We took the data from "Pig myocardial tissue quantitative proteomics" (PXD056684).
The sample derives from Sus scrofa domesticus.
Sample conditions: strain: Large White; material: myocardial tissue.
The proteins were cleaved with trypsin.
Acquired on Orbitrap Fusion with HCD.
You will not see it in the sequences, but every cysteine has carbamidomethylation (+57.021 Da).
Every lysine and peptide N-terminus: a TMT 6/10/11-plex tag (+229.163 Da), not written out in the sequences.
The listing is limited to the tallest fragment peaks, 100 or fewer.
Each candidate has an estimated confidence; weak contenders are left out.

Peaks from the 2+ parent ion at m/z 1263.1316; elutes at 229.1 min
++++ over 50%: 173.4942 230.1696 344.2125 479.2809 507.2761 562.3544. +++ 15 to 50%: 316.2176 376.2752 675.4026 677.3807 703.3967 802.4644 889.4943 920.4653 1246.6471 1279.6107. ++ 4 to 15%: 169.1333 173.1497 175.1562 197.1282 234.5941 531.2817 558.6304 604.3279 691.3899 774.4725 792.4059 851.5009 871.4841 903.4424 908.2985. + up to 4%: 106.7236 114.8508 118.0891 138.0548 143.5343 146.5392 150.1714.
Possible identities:
1. NYPVVSIEDPFDQDDWK [confident, 99%]
PTMs: only the fixed ones
Precursor mass error: -1.6 ppm
Share of listed intensity explained: 83%
Cleavages seen: 12 of 16
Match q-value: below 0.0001
Observed mass: 2524.249 Da
Order not shown by the fragments: I7-D9, P10-D12
Ion assignments: 344.21: b1, 507.28: b2, 230.17: whole tag, 562.35: y2, 479.28: a2, 703.40: b4, 376.28: y1, 677.38: y3, 675.40: a4, 802.46: b5, 1279.61: y8, 889.49: b6, 920.47: y5, 316.22: a1, 1246.65: b9, 604.33: b3, 871.48: b6-H2O, 774.47: a5, 169.13: PV-CO internal, 792.41: y4, 903.44: y5-NH3, 197.13: PV internal